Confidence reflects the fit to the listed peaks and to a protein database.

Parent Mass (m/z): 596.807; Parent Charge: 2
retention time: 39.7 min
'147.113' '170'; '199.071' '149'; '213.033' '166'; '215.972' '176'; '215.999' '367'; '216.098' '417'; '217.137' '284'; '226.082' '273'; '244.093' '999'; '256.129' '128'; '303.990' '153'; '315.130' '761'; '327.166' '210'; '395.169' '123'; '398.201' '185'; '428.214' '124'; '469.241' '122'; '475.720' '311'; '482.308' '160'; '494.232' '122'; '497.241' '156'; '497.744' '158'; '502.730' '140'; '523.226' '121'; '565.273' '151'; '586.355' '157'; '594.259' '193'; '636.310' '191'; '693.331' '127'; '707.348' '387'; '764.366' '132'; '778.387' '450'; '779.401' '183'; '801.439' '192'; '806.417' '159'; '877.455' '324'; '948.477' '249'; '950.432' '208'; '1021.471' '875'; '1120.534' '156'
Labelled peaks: 147.113 [y1 +K], 586.355 [y6], 801.439 [y8 +TN], 948.477 [y9 +M[Oxidation]], 217.137 [a2]
Hits: {"MIM[Oxidation]TNPIATGK": "90%"}
Cleavages seen: 4 of 10
Protein: LIM and cysteine-rich domains protein 1 (LMCD1, Q17QE2)
Taxon: Bos taurus
Order not shown by the fragments: M1-I2, T4-N5, P6-G10

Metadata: Origin (species): Bos taurus. Experimental condition: material: hypothalamic arcuate nucleus. The sample was digested using trypsin. The instrument in this experiment was Q Exactive HF; ions were fragmented by HCD.